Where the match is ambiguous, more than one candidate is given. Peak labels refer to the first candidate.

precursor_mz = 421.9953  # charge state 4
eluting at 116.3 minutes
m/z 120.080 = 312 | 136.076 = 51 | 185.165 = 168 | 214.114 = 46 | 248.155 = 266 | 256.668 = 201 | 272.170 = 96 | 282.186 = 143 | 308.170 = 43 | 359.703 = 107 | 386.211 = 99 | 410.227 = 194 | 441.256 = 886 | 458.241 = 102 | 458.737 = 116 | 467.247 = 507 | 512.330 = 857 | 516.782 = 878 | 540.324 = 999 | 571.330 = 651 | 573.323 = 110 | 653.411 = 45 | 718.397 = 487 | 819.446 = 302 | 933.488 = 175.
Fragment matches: 272.170 -> y2 +PR; 386.211 -> y3 +N; 571.330 -> y5 +GK; 718.397 -> y6 +F; 359.703 -> y6++; 819.446 -> y7 +T; 410.227 -> y7++; 933.488 -> y8 +N; 467.247 -> y8++; 516.782 -> y9++ +V; 573.323 -> y10++ +L; 441.256 -> b4; 540.324 -> b5 +V; 653.411 -> b6 +L; 458.241 -> y8-H2O++; 458.737 -> y8-NH3++; 512.330 -> a5; 120.080 -> immonium F
Interpretation: GRLNVLVNTFGKNPR (prob. 99%)
Modifications: none
Calculated mass: 1683.9533 Da
Error: -0.7 ppm
Explained intensity: 88%
Bonds covered: 9 of 14
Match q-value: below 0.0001
Protein match: 2-oxoglutarate dehydrogenase E1 component (sucA, Q88FA9)
Measured neutral mass: 1683.952 Da
Order not shown by the fragments: G1-N4, G11-K12, P14-R15

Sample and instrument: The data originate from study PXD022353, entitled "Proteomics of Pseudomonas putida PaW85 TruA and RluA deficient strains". Sample origin: Pseudomonas putida KT2440. Sample details: strain: PaW85 (KT2440 isogenic); material: whole cells; genotype: wild type; medium: M9 glucose + casamino acids; time: mid-log phase. Protease used: trypsin. The peptides were measured on LTQ Orbitrap XL.